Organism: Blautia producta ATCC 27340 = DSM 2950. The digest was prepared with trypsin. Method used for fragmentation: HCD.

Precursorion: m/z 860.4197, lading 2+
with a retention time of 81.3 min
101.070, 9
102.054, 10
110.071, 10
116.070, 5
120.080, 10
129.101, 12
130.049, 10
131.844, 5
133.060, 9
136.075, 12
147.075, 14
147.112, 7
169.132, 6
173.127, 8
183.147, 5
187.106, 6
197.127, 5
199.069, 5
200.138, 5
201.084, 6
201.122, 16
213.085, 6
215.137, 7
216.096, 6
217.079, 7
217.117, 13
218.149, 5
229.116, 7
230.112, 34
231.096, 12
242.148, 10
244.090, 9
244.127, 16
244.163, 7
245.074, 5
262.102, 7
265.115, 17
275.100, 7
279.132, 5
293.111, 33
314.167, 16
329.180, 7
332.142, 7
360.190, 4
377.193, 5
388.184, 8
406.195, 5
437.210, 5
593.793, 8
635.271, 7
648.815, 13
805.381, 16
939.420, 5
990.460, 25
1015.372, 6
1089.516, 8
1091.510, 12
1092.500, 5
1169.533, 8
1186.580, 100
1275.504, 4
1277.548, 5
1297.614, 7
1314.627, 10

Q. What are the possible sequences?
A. EYIQPVGQGIEEAMR
Match confidence: 99%
Also possible: none

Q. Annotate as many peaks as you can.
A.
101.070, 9 Imm-Q
102.054, 10 a1+
110.071, 10 n/a
116.070, 5 n/a
120.080, 10 n/a
129.101, 12 n/a
130.049, 10 n/a
131.844, 5 n/a
133.060, 9 n/a
136.075, 12 Imm-Y
147.075, 14 n/a
147.112, 7 n/a
169.132, 6 int. PV-CO
173.127, 8 n/a
183.147, 5 n/a
187.106, 6 n/a
197.127, 5 int. PV
199.069, 5 n/a
200.138, 5 n/a
201.084, 6 int. EA
201.122, 16 n/a
213.085, 6 n/a
215.137, 7 n/a
216.096, 6 n/a
217.079, 7 n/a
217.117, 13 n/a
218.149, 5 n/a
229.116, 7 n/a
230.112, 34 n/a
231.096, 12 n/a
242.148, 10 int. IQ
244.090, 9 n/a
244.127, 16 n/a
244.163, 7 n/a
245.074, 5 n/a
262.102, 7 n/a
265.115, 17 a2+
275.100, 7 b2-H2O+
279.132, 5 n/a
293.111, 33 b2+
314.167, 16 n/a
329.180, 7 n/a
332.142, 7 n/a
360.190, 4 n/a
377.193, 5 y3+
388.184, 8 b3-H2O+
406.195, 5 b3+
437.210, 5 n/a
593.793, 8 y11++
635.271, 7 y5+
648.815, 13 y12-H2O++
805.381, 16 y7+
939.420, 5 n/a
990.460, 25 y9+
1015.372, 6 n/a
1089.516, 8 n/a
1091.510, 12 n/a
1092.500, 5 n/a
1169.533, 8 n/a
1186.580, 100 y11+
1275.504, 4 n/a
1277.548, 5 n/a
1297.614, 7 y12-NH3+
1314.627, 10 y12+

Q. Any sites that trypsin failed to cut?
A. Zero.

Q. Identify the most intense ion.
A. m/z 1186.580 represents y11+, namely the last 11 residues (PVGQGIEEAMR), charge 1+.

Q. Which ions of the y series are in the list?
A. y3, y5, y7, y9, y11 and y12.